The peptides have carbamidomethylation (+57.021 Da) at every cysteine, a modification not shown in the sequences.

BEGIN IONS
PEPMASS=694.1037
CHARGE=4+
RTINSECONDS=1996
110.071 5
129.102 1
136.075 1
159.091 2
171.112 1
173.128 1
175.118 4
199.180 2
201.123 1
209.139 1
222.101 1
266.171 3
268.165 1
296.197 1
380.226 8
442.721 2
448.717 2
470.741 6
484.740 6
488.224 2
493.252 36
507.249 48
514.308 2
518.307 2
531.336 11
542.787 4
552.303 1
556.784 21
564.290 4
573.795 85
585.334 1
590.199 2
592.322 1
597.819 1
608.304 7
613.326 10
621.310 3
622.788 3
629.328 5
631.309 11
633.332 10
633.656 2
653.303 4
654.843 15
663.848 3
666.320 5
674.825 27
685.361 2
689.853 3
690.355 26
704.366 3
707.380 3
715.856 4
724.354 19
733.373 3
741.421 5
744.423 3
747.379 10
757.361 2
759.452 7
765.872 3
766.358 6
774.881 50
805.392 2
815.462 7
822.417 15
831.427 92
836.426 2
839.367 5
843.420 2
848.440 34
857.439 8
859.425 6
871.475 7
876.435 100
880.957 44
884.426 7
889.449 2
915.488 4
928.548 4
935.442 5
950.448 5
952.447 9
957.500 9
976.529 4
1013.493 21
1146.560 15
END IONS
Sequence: RYEALGWHVLTVSN[Deamidated]GNTDIDSIRR
Confidence: 98%
Modifications: deamidation on N14
Formula: C120H189N37O39
Calculated mass: 2772.3943 Da
Explained intensity: 75%
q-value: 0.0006
Source protein: Transketolase (PPAR00522_LOCUS13317, A0A7S0V5K1)
Position in protein: 259-282
Precursor neutral mass: 2772.386 Da
Stretches of unproven order: R1-L5, G15-D18, I19-D20, S21-R23
Labelled peaks: b7 (876.435), y15^2+ (831.427), y10^2+ (573.795), y14^2+ (774.881), b8^2+ (507.249), y16^2+ (880.957), a7 (848.440), y12^2+ (674.825), b6 (690.355), b9^2+ (556.784), b8 (1013.493), y13^2+ (724.354), b11-H2O^2+ (654.843), y15-H2O^2+ (822.417), y11^2+ (631.309), y4 (531.336), b5 (633.332), b10^2+ (613.326), y8-H2O (957.500), y7-NH3 (857.439), y6^2+ (380.226), y6 (759.452), y5-NH3 (629.328), immonium H (110.071), y1 (175.118), y4^2+ (266.171), b11^2+ (663.848), p-NH3^4+ (689.853), y14-H2O^2+ (765.872), y4-NH3 (514.308), immonium W (159.091), int. TV (201.123), int. TV-CO (173.128), immonium Y (136.075), int. LG (171.112)

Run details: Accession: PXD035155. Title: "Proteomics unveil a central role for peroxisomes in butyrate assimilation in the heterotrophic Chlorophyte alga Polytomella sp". Sample from Polytomella sp. SAG 198.80. Conditions of this sample: strain: SAG 198.80; material: cells; medium: HBP medium with butyrate (1 gC/L); time: exponential growth phase. The proteins underwent trypsin digestion. Acquisition was done on Q Exactive HF.